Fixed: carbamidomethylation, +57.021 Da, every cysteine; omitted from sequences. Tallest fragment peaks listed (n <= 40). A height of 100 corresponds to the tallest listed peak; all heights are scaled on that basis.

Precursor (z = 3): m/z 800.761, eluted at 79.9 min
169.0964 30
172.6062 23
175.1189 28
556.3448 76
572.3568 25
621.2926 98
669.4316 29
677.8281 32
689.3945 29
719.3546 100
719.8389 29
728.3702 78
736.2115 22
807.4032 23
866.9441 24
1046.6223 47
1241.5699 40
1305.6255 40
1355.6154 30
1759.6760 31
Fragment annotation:
y_5 556.3448
y_6 669.4316
y_9 1046.6223
b_6 728.3702
b_10 1241.5699
b_10++ 621.2926
b_11++ 677.8281
b_12-H2O++ 719.3546
b_12-NH3++ 719.8389
int PA 169.0964
Top candidate: TGLYRHPWDDITYLLPALQK, 90%
Chemical formula: C113H170N28O30
Monoisotopic mass: 2399.2638 Da
Matched intensity: 67%
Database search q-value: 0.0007
Residues whose order the peaks leave open: T1-H6, P7-D10, T12-L14, P16-K20

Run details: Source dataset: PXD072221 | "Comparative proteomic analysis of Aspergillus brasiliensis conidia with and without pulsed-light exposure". The sample was sourced from Aspergillus brasiliensis CBS 101740. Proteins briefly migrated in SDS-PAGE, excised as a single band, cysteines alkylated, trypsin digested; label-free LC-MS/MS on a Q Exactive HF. Recorded for this sample: strain: CBS 101740; material: conidia; treatment: untreated control; dose: 0 J/cm2. Enzyme: trypsin. MS instrument: Q Exactive HF.